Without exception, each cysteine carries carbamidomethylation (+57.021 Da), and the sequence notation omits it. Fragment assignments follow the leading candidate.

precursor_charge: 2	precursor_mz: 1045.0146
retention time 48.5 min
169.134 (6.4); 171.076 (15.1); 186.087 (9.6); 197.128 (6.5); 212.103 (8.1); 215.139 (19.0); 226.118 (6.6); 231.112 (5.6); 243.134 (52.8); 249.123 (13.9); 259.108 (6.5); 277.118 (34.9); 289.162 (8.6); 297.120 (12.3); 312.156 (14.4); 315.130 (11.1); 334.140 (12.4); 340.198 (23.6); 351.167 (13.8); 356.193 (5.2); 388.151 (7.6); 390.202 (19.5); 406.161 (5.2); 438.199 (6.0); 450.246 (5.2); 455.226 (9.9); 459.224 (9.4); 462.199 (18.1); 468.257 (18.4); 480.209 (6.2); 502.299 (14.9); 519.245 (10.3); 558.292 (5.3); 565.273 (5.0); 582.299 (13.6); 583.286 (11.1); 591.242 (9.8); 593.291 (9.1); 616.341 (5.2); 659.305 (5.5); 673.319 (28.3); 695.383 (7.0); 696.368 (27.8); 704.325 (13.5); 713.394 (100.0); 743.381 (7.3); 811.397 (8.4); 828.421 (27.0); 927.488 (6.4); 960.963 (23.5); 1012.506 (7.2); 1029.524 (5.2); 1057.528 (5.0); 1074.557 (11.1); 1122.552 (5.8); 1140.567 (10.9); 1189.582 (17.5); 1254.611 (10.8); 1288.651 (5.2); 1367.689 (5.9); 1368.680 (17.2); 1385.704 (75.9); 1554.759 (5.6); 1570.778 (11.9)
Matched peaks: {"713.394": "y6", "1385.704": "y12", "243.134": "b2", "277.118": "int. EF", "673.319": "int. PVDFVD", "696.368": "y6-NH3", "828.421": "y7", "340.198": "int. PNK", "390.202": "b3", "215.139": "a2", "468.257": "int. PNKQ", "462.199": "int. FEGQ", "1189.582": "y10", "1368.680": "y12-NH3", "502.299": "y4", "312.156": "int. PVD", "249.123": "int. EF-CO", "582.299": "int. PNKQN", "704.325": "b6", "334.140": "int. FEG", "297.120": "int. EGQ-H2O", "1570.778": "y14", "315.130": "int. EGQ", "1074.557": "y9", "519.245": "b4", "455.226": "int. DPNK", "186.087": "int. GQ", "459.224": "int. PVDF", "811.397": "y7-NH3", "212.103": "int. PN", "388.151": "int. EFE-H2O", "226.118": "int. QP", "197.128": "int. PV", "259.108": "int. EF-H2O", "169.134": "int. PV-CO", "927.488": "y8", "1367.689": "y12-H2O", "558.292": "int. PVDFV", "1288.651": "y11", "406.161": "int. EFE", "356.193": "y3-H2O", "616.341": "y5", "1057.528": "y9-NH3"}
Potential peptides:
#1 IEFEGQPVDFVDPNKQNL	0.99
PTMs: none
Calculated monoisotopic mass: 2088.0164 Da
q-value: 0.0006
Organism: Homo sapiens
Observed mass: 2088.015 Da

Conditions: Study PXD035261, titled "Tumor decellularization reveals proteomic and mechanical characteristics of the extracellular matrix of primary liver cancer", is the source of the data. Biological source: Homo sapiens. The peptides come from proteins digested with trypsin. Measured on Orbitrap Fusion Lumos (HCD).